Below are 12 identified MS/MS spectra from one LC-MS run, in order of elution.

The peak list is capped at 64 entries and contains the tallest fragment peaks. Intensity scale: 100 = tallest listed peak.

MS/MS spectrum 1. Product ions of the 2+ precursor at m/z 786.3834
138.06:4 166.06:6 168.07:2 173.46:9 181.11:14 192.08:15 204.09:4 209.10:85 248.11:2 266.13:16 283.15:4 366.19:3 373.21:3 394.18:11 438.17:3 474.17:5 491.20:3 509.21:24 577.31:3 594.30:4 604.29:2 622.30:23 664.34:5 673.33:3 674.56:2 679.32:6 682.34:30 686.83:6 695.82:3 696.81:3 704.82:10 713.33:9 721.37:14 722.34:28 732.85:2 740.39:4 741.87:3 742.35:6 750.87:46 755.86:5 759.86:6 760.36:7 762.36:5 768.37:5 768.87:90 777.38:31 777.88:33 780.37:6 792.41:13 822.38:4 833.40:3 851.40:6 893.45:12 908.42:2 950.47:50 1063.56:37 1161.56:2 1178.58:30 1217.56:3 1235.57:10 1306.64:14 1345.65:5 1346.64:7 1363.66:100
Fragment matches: 577.31 y4, 664.34 y5 +S, 721.37 y6 +G, 792.41 y7 +A, 893.45 y8 +T, 950.47 y9 +G, 1063.56 y10 +L, 1178.58 y11 +D, 1306.64 y12 +Q, 1363.66 y13 +G, 682.34 y13²⁺, 750.87 y14²⁺ +H, 209.10 b2 +AH, 266.13 b3 +G, 394.18 b4 +Q, 509.21 b5 +D, 622.30 b6 +L, 679.32 b7 +G, 780.37 b8 +T, 851.40 b9 +A, 908.42 b10 +G, 713.33 b14²⁺, 1161.56 y11-NH3, 1345.65 y13-H2O, 1346.64 y13-NH3, 673.33 y13-H2O²⁺, 741.87 y14-H2O²⁺, 742.35 y14-NH3²⁺, 248.11 b3-H2O, 491.20 b5-H2O, 604.29 b6-H2O, 762.36 b8-H2O, 833.40 b9-H2O, 704.82 b14-NH3²⁺, 181.11 a2, 366.19 a4, 594.30 a6, 777.38 prec-H2O²⁺, 777.88 prec-NH3²⁺, 438.17 internal HGQD
Match: AHGQDLGTAGSC[+58.0055]LRK
Match confidence: 0.90
Protein: Collagen alpha-1(IV) chain (Col4a1, P02463)
Residues: 1482-1496
Measured neutral mass: 1570.752 Da

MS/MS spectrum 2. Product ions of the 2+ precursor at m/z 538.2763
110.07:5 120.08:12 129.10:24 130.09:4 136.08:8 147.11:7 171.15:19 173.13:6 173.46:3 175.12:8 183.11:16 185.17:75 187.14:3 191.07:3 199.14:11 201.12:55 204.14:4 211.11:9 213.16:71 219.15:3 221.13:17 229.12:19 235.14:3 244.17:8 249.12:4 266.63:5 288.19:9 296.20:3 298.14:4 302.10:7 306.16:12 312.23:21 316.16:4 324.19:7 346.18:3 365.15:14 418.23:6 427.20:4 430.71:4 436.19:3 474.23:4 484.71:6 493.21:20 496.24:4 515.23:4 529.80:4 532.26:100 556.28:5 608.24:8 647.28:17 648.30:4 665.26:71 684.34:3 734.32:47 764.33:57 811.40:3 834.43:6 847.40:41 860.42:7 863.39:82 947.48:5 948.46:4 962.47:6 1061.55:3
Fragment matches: 147.11 y1 +K, 204.14 y2 +G, 365.15 y3 +C[+58.0055], 436.19 y4 +A, 493.21 y5 +G, 608.24 y6 +D, 665.26 y7 +G, 764.33 y8 +V, 863.39 y9 +V, 962.47 y10 +V, 213.16 b2 +LV, 312.23 b3 +V, 129.10 y1-H2O, 130.09 y1-NH3, 185.17 a2, 171.15 internal VV-CO, 199.14 internal VV
Match: LVVVGDGAC[+58.0055]GK
Match confidence: 0.90
Protein: Rho-related GTP-binding protein RhoB (Rhob, P62746)
Residues: 8-18
Measured neutral mass: 1074.538 Da
Probably mixed in: EVLSDPEMR (2+), giving 175.12 y1, 229.12 b2, 306.16 y2, 532.26 y4, 647.28 y5, 734.32 y6, 847.40 y7

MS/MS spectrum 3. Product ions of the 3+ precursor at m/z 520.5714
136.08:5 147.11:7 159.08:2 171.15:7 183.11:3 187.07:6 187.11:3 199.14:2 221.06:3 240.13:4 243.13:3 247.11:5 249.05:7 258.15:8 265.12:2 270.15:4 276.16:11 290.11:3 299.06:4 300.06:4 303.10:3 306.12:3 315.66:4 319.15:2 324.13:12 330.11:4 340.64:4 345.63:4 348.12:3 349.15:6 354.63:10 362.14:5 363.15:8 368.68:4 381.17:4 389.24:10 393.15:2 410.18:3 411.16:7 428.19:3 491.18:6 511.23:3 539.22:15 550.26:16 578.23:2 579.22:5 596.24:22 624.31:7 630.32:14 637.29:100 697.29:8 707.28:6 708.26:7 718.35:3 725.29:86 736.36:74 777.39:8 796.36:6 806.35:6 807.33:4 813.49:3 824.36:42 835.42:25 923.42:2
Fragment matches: 147.11 y1 +K, 276.16 y2 +E, 389.24 y3 +L, 550.26 y4 +C[+58.0055], 637.29 y5 +S, 319.15 y5²⁺, 736.36 y6 +V, 368.68 y6²⁺, 835.42 y7 +V, 187.07 b2 +DA, 324.13 b3 +H, 411.16 b4 +S, 539.22 b5 +Q, 596.24 b6 +G, 725.29 b7 +E, 363.15 b7²⁺, 824.36 b8 +V, 923.42 b9 +V, 258.15 y2-H2O, 718.35 y6-H2O, 306.12 b3-H2O, 393.15 b4-H2O, 578.23 b6-H2O, 579.22 b6-NH3, 290.11 b6-NH3²⁺, 708.26 b7-NH3, 354.63 b7-NH3²⁺, 806.35 b8-H2O, 807.33 b8-NH3, 159.08 a2, 511.23 a5, 697.29 a7, 796.36 a8, 171.15 internal VV-CO, 187.11 internal VS, 199.14 internal VV, 221.06 internal SC[+58.0055]-CO, 243.13 internal LE, 249.05 internal SC[+58.0055], 330.11 internal VSC[+58.0055]-H2O, 348.12 internal VSC[+58.0055], 362.14 internal SC[+58.0055]L, 410.18 internal HSQG, 491.18 internal SC[+58.0055]LE
Match: DAHSQGEVVSC[+58.0055]LEK
Match confidence: 0.90
Protein: Golgi apparatus protein 1 (Glg1, Q61543)
Residues: 255-268
Measured neutral mass: 1558.692 Da

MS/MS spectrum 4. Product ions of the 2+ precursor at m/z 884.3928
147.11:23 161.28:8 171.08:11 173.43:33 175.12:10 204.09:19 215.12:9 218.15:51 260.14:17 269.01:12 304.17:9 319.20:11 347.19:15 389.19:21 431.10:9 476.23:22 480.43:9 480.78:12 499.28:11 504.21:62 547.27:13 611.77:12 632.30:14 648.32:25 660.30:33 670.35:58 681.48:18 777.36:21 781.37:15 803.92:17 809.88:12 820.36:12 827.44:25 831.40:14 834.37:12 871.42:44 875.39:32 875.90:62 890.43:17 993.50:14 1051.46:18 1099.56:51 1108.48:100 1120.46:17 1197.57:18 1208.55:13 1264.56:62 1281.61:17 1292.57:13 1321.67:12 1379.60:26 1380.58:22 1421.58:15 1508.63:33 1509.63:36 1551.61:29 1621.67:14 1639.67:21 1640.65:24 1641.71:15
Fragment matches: 147.11 y1 +K, 218.15 y2 +A, 347.19 y3 +E, 476.23 y4 +E, 547.27 y5 +A, 648.32 y6 +T, 777.36 y7 +E, 890.43 y8 +L, 1051.46 y9 +C[+58.0055], 1108.48 y10 +G, 1264.56 y12 +GV, 1379.60 y13 +D, 1508.63 y14 +E, 1639.67 y15 +M, 820.36 y15²⁺, 260.14 b2 +KM, 389.19 b3 +E, 504.21 b4 +D, 660.30 b6 +GV, 1120.46 b10, 1292.57 b12 +TA, 1421.58 b13 +E, 1621.67 b15 +EA, 632.30 a6, 875.39 prec-H2O²⁺, 875.90 prec-H2O²⁺ iso1, 1509.63 y14 iso1, 1640.65 y15 iso1
Match: KMEDGVGC[+58.0055]LETAEEAK
Match confidence: 0.90
Protein: Myosin-9 (Myh9, Q8VDD5)
Residues: 1372-1387
Measured neutral mass: 1766.771 Da

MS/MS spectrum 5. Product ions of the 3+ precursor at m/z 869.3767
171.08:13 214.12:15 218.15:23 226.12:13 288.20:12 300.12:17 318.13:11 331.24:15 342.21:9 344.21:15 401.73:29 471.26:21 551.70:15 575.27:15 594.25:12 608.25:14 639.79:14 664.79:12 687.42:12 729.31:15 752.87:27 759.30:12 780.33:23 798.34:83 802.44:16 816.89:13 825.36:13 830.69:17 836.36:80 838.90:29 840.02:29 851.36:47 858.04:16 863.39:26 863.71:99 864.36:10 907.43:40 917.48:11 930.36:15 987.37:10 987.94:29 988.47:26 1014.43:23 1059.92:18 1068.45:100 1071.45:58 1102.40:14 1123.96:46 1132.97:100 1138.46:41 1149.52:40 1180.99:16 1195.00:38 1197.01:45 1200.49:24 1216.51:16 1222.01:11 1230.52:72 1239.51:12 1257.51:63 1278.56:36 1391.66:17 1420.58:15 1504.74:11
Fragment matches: 218.15 y2 +AK, 331.24 y3 +L, 687.42 y6 +RAE, 344.21 y6²⁺, 802.44 y7 +D, 401.73 y7²⁺, 917.48 y8 +D, 1149.52 y10 +C[+58.0055]A, 575.27 y10²⁺, 1278.56 y11 +E, 639.79 y11²⁺, 1391.66 y12 +L, 1504.74 y13 +L, 752.87 y13²⁺, 838.90 y15²⁺ +GD, 907.43 y16²⁺ +H, 987.94 y17²⁺ +C[+58.0055], 1068.45 y18²⁺ +C[+58.0055], 1132.97 y19²⁺ +E, 1197.01 y20²⁺ +K, 798.34 y20³⁺, 836.36 y21³⁺ +N, 214.12 b2 +VN, 342.21 b3 +K, 471.26 b4 +E, 930.36 b7 +C[+58.0055]C[+58.0055]H, 987.37 b8 +G, 1102.40 b9 +D, 551.70 b9²⁺, 608.25 b10²⁺ +L, 664.79 b11²⁺ +L, 729.31 b12²⁺ +E, 1138.46 b19²⁺, 1195.00 b20²⁺ +L, 1230.52 b21²⁺ +A, 1059.92 y18-NH3²⁺, 1123.96 y19-H2O²⁺, 1222.01 b21-NH3²⁺, 863.39 prec-H2O³⁺, 863.71 prec-NH3³⁺
Match: VNKEC[+58.0055]C[+58.0055]HGDLLEC[+58.0055]ADDRAELAK
Match confidence: 0.90
Protein: Albumin (Alb, P07724)
Residues: 265-286
Measured neutral mass: 2605.108 Da

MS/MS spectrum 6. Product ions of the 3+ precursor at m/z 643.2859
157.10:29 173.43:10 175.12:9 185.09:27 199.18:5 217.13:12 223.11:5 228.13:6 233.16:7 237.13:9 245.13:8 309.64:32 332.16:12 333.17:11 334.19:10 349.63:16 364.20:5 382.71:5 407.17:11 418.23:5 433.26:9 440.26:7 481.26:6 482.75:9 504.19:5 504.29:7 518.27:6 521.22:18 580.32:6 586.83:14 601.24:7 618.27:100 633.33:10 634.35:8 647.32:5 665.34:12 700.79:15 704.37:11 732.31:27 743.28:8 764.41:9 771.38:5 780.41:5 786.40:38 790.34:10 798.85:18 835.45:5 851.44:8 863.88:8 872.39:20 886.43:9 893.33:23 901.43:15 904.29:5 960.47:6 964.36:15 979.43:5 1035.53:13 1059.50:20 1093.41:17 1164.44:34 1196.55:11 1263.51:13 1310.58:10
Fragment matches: 175.12 y1 +R, 407.17 y3 +AC[+58.0055], 521.22 y4 +N, 618.27 y5 +P, 309.64 y5²⁺, 732.31 y6 +N, 893.33 y7 +C[+58.0055], 964.36 y8 +A, 1093.41 y9 +E, 1164.44 y10 +A, 1263.51 y11 +V, 700.79 y12²⁺ +H, 798.85 y14²⁺ +PV, 872.39 y15²⁺ +F, 185.09 b2 +SP, 332.16 b3 +F, 665.34 b6 +PVH, 333.17 b6²⁺, 764.41 b7 +V, 382.71 b7²⁺, 835.45 b8 +A, 418.23 b8²⁺, 482.75 b9²⁺ +E, 1035.53 b10 +A, 518.27 b10²⁺, 1196.55 b11 +C[+58.0055], 1310.58 b12 +N, 504.19 y4-NH3, 601.24 y5-NH3, 790.34 y14-NH3²⁺, 863.88 y15-NH3²⁺, 157.10 a2, 217.13 internal PF-CO, 237.13 internal VH, 245.13 internal PF, 334.19 internal PVH, 433.26 internal PVHV, 481.26 internal FPVH, 504.29 internal PVHVA, 633.33 internal PVHVAE
Match: SPFPVHVAEAC[+58.0055]NPNAC[+58.0055]R
Match confidence: 0.90
Protein: Filamin-C (Flnc, Q8VHX6)
Residues: 463-479
Measured neutral mass: 1926.836 Da

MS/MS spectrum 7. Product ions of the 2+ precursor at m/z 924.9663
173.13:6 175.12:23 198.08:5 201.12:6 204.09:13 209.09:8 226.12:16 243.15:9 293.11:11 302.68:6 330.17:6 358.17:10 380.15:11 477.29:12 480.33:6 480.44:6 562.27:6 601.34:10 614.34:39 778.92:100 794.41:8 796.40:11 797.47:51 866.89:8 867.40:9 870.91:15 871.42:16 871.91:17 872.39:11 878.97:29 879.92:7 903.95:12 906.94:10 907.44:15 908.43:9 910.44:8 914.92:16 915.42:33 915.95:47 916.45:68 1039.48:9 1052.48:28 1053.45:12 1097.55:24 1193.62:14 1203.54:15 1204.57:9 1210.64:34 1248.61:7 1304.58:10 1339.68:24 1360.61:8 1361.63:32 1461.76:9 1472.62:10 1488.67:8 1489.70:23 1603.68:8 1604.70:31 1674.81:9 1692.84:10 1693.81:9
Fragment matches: 175.12 y1 +R, 601.34 y5, 797.47 y7 +PV, 477.29 y8²⁺ +R, 614.34 y10²⁺ +LC[+58.0055], 778.92 y13²⁺ +SLE, 293.11 b2 +YE, 380.15 b3 +S, 1052.48 b8, 1248.61 b10 +PV, 1489.70 b12 +LQ, 1674.81 b14 +QG, 1097.55 y9-NH3, 1210.64 y10-NH3, 1339.68 y11-NH3, 1461.76 a12, 915.95 prec-H2O²⁺, 916.45 prec-NH3²⁺, 173.13 internal SL-CO, 201.12 internal SL, 330.17 internal ESL
Match: YESLELC[+58.0055]RPVLQQGR
Match confidence: 0.90
Measured neutral mass: 1847.918 Da

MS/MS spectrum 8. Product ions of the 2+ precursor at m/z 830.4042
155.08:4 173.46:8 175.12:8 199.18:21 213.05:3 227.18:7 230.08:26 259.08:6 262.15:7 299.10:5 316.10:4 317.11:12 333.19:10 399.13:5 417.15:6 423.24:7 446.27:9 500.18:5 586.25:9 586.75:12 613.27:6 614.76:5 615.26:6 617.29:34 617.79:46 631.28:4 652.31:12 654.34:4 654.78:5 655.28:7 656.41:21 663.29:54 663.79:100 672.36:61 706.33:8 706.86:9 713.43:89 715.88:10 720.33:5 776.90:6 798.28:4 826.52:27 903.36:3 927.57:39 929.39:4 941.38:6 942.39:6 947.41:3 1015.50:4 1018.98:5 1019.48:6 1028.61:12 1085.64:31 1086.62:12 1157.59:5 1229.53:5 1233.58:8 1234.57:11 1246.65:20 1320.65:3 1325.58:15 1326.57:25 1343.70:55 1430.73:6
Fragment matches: 175.12 y1 +R, 262.15 y2 +S, 333.19 y3 +A, 446.27 y4 +L, 656.41 y6 +PI, 713.43 y7 +G, 826.52 y8 +I, 927.57 y9 +T, 1028.61 y10 +T, 1085.64 y11 +G, 1246.65 y12 +C[+58.0055], 1343.70 y13 +P, 672.36 y13²⁺, 1430.73 y14 +S, 715.88 y14²⁺, 230.08 b2 +ND, 317.11 b3 +S, 213.05 b2-NH3, 299.10 b3-H2O, 155.08 internal GP, 199.18 internal IL-CO, 227.18 internal IL, 259.08 internal PC[+58.0055], 316.10 internal PC[+58.0055]G, 417.15 internal PC[+58.0055]GT, 631.28 internal PC[+58.0055]GTTI
Match: NDSPC[+58.0055]GTTIGPILASR
Match confidence: 0.90
Measured neutral mass: 1658.794 Da

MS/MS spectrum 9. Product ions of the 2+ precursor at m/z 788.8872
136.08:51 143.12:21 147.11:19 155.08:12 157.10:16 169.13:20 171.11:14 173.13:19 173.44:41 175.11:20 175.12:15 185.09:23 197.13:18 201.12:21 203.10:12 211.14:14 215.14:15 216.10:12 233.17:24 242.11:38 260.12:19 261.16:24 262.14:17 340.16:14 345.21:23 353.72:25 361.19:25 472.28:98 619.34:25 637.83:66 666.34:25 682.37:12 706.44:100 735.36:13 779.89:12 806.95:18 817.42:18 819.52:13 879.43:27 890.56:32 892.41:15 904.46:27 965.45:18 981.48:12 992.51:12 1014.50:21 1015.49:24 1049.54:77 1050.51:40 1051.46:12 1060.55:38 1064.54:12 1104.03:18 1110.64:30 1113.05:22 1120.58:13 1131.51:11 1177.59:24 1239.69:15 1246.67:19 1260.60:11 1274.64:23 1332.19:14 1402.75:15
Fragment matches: 147.11 y1 +K, 262.14 y2 +D, 472.28 y4 +PL, 619.34 y5 +F, 879.43 y7 +C[+58.0055]V, 992.51 y8 +L, 1049.54 y9 +G, 1120.58 y10 +A, 1177.59 y11 +G, 1274.64 y12 +P, 637.83 y12²⁺, 666.34 y13²⁺ +G, 779.89 prec-H2O²⁺, 216.10 internal TGG
Match: STGGPGAGLC[+58.0055]VFPLDK
Match confidence: 0.90
Protein: Plexin-B2 (Plxnb2, B2RXS4)
Residues: 304-319
Measured neutral mass: 1575.760 Da

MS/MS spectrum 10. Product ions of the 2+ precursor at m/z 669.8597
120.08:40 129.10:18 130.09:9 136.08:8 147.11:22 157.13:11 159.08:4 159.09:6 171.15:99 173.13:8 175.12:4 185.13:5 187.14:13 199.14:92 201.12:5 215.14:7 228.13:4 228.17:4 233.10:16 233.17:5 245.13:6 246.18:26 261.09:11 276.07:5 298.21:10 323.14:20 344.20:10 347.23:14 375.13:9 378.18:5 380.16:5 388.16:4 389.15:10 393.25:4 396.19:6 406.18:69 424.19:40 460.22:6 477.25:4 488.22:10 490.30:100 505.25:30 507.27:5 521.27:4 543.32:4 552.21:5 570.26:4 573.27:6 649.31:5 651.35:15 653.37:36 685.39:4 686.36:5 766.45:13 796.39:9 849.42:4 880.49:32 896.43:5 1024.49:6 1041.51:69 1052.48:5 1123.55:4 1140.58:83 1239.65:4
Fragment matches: 147.11 y1 +K, 246.18 y2 +V, 393.25 y3 +F, 490.30 y4 +P, 653.37 y5 +Y, 766.45 y6 +L, 880.49 y7 +N, 1041.51 y8 +C[+58.0055], 1140.58 y9 +V, 1239.65 y10 +V, 199.14 b2 +VV, 298.21 b3 +V, 573.27 b5 +C[+58.0055]N, 849.42 b7 +LY, 129.10 y1-H2O, 130.09 y1-NH3, 228.17 y2-H2O, 1024.49 y8-NH3, 1123.55 y9-NH3, 171.15 a2, 228.13 internal NL, 233.10 internal VC[+58.0055]-CO, 245.13 internal PF, 261.09 internal VC[+58.0055], 276.07 internal C[+58.0055]N, 344.20 internal PFV, 375.13 internal VC[+58.0055]N, 389.15 internal C[+58.0055]NL, 488.22 internal VC[+58.0055]NL, 507.27 internal YPFV, 552.21 internal C[+58.0055]NLY, 120.08 imm F, 136.08 imm Y
Match: VVVC[+58.0055]NLYPFVK
Match confidence: 0.90
Protein: Bifunctional purine biosynthesis protein ATIC (Atic, Q9CWJ9)
Residues: 98-108
Measured neutral mass: 1337.705 Da

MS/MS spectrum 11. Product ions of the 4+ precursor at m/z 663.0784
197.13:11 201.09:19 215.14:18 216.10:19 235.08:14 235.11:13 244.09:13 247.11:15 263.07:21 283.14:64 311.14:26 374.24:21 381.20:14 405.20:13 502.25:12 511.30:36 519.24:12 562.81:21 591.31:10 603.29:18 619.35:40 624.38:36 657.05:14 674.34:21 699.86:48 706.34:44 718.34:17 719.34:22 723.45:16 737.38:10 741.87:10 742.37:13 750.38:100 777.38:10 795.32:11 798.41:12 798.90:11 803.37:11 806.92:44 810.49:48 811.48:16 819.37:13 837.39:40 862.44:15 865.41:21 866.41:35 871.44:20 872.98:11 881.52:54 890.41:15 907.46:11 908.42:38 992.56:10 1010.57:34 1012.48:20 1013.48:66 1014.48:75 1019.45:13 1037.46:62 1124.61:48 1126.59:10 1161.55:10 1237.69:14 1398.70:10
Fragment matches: 374.24 y3 +NLK, 511.30 y4 +H, 624.38 y5 +L, 723.45 y6 +V, 810.49 y7 +S, 881.52 y8 +A, 1010.57 y9 +E, 1124.61 y10 +N, 562.81 y10²⁺, 1237.69 y11 +L, 619.35 y11²⁺, 1398.70 y12 +C[+58.0055], 699.86 y12²⁺, 750.38 y13²⁺ +T, 806.92 y14²⁺ +L, 871.44 y15²⁺ +E, 235.11 b2 +FS, 591.31 b5 +KVE, 706.34 b6 +D, 837.39 b7 +M, 908.42 b8 +A, 1037.46 b9 +E, 519.24 b9²⁺, 992.56 y9-H2O, 741.87 y13-NH3²⁺, 798.41 y14-NH3²⁺, 862.44 y15-H2O²⁺, 819.37 b7-H2O, 890.41 b8-H2O, 1019.45 b9-H2O, 197.13 internal LT-H2O, 201.09 internal AE, 215.14 internal LT, 216.10 internal NE-CO, 235.08 internal TC[+58.0055]-CO, 244.09 internal NE, 263.07 internal TC[+58.0055], 742.37 y13-NH3²⁺ iso1, 798.90 y14-NH3²⁺ iso1, 811.48 y7 iso1
Match: FSKVEDMAELTC[+58.0055]LNEASVLHNLK
Match confidence: 0.90
Measured neutral mass: 2648.284 Da

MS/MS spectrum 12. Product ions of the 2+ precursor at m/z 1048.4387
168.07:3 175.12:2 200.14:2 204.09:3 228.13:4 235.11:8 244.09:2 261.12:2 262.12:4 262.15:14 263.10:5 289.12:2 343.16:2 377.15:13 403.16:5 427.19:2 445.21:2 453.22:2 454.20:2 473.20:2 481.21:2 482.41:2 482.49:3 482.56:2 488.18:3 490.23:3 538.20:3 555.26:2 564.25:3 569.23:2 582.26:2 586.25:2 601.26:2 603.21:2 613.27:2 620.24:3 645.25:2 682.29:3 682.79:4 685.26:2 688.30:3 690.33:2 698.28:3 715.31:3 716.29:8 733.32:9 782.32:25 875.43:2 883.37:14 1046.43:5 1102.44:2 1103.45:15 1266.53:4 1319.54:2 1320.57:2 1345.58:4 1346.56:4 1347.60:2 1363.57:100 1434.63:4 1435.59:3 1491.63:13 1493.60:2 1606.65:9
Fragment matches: 175.12 y1 +R, 262.15 y2 +S, 538.20 y4 +C[+58.0055]D, 685.26 y5 +F, 782.32 y6 +P, 883.37 y7 +T, 1046.43 y8 +Y, 1103.45 y9 +G, 1266.53 y10 +Y, 1363.57 y11 +P, 682.29 y11²⁺, 1491.63 y13 +GA, 1606.65 y14 +D, 263.10 b2 +DF, 377.15 b3 +N, 490.23 b4 +L, 733.32 b7 +DGA, 473.20 b4-NH3, 645.25 b6-NH3, 715.31 b7-H2O, 716.29 b7-NH3, 235.11 a2, 200.14 internal NL-CO, 228.13 internal NL, 244.09 internal DGA, 261.12 internal PY, 262.12 internal FN, 343.16 internal NLD, 481.21 internal PYGY, 582.26 internal PYGYT, 682.79 y11²⁺ iso1
Match: DFNLDGAPYGYTPFC[+58.0055]DSR
Match confidence: 0.90
Protein: UDP-glucose:glycoprotein glucosyltransferase 1 (Uggt1, Q6P5E4)
Residues: 1372-1389
Measured neutral mass: 2094.863 Da

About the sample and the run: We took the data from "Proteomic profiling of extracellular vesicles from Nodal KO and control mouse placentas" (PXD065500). In terms of species, the sample is from Mus musculus. The sample: material: placental extracellular vesicles; time: embryonic day 10.5; extract: size exclusion chromatography EVs, gel band. The proteins were cleaved with trypsin. Data acquired on Orbitrap Fusion.